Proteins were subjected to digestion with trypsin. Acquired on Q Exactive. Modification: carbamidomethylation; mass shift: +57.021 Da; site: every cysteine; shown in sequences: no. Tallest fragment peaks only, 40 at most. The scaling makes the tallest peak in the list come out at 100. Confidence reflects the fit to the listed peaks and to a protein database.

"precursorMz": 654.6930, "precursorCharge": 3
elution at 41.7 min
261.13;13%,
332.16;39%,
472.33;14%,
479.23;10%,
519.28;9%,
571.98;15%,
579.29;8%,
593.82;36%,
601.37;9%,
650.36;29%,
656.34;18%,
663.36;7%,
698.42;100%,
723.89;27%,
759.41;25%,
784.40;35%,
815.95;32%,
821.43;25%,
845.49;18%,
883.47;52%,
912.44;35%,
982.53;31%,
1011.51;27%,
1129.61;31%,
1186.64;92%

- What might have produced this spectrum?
  LAM(ox)LAFLGFVVQHN(deam)VTGK - 0.90

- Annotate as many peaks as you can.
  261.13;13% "internal M(ox)L",
332.16;39% "b3+",
472.33;14% "?",
479.23;10% "internal M(ox)LAF",
519.28;9% "y5+",
571.98;15% "?",
579.29;8% "?",
593.82;36% "y11++",
601.37;9% "?",
650.36;29% "y12++",
656.34;18% "y6+",
663.36;7% "b6+",
698.42;100% "?",
723.89;27% "y13++",
759.41;25% "y14++",
784.40;35% "y7+",
815.95;32% "y15++",
821.43;25% "?",
845.49;18% "?",
883.47;52% "y8+",
912.44;35% "?",
982.53;31% "y9+",
1011.51;27% "?",
1129.61;31% "y10+",
1186.64;92% "y11+"

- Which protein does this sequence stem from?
  Chlorophyll a-b binding protein 4, chloroplastic (LHCA4, P27521), residues 211 to 228 (other genes whose proteins hold it: 1).

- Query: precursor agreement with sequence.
  Taking 654.6888 as the calculated m/z, the error equals +6.5 ppm.